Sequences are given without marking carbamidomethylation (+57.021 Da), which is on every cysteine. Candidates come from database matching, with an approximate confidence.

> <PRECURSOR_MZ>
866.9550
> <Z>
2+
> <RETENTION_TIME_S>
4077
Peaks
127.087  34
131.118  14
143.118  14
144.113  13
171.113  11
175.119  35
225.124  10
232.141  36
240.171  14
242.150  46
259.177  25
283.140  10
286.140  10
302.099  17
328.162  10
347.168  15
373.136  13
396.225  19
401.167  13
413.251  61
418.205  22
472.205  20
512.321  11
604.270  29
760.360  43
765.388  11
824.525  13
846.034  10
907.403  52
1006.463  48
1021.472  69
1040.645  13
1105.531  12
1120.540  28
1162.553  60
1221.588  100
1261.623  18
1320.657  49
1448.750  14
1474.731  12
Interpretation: IQK[Carbamyl]VTVNFGVGEAGDR (0.90)
PTMs: carbamylation on K3
Formula: C74H121N23O25
Monoisotopic mass: 1731.8904 Da
Mass error: +2.9 ppm
Share of listed intensity explained: 54%
Bonds covered: 10 of 15
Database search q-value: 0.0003
Order not fixed by the main ion series: I1-Q2, N7-F8, G9-V10, G11-E12, G14-D15
Ion assignments: y1 175.119; b2-NH3 225.124; b2 242.150; int VGE 286.140; y3 347.168; int EAGD 373.136; b3-NH3 396.225; b3 413.251; y4 418.205; b4 512.321; y6 604.270; y8 760.360; y10 1021.472; y11 1120.540; y12 1221.588; y13 1320.657; y14-NH3 1474.731

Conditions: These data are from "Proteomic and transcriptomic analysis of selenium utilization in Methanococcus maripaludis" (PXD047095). Organism(s): Methanococcus maripaludis. The enzyme used for digestion was trypsin. Instrument used: Q Exactive. Fragmentation used: HCD.